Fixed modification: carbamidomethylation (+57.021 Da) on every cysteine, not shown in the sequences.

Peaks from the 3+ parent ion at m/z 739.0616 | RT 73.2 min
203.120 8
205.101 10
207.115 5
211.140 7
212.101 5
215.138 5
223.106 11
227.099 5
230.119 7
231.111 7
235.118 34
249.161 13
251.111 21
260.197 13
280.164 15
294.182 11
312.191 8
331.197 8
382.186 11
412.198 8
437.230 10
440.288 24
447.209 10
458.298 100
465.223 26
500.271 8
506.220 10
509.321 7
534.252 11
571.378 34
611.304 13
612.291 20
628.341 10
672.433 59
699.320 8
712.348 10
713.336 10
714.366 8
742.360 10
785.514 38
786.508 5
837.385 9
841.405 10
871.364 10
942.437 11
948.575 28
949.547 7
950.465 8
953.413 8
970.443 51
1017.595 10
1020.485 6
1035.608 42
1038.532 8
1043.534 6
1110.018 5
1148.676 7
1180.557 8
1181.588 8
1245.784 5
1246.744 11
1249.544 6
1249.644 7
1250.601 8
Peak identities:
260.197: y2
458.298: y4
571.378: y5
672.433: y6
785.514: y7
948.575: y8
1035.608: y9
1148.676: y10
465.223: b4
612.291: b5
713.336: b6
841.405: b7
970.443: b8
534.252: b9^2
440.288: y4-H2O
1017.595: y9-H2O
447.209: b4-H2O
412.198: b7-H2O^2
953.413: b8-NH3
1250.601: b11-NH3
203.120: a2
437.230: a4
215.138: internal LT
235.118: internal PH
294.182: internal TLP-H2O
312.191: internal TLP
382.186: internal PHF
506.220: internal FTQE
Rank 1: VMPHFTQEPLSYLTLPTIK, almost certain, 99%
Modified residues: none | Formula: C104H163N23O28S | Precursor mass error: -5.8 ppm | Matched intensity: 67% | Bonds covered: 13 of 18 | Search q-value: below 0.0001 | Observed mass: 2214.163 Da | Residues whose order the peaks leave open: V1-H4, P16-T17, I18-K19

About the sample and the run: Biological source: Oncorhynchus mykiss. Digestion was done with trypsin. Spectra were acquired on TripleTOF 5600.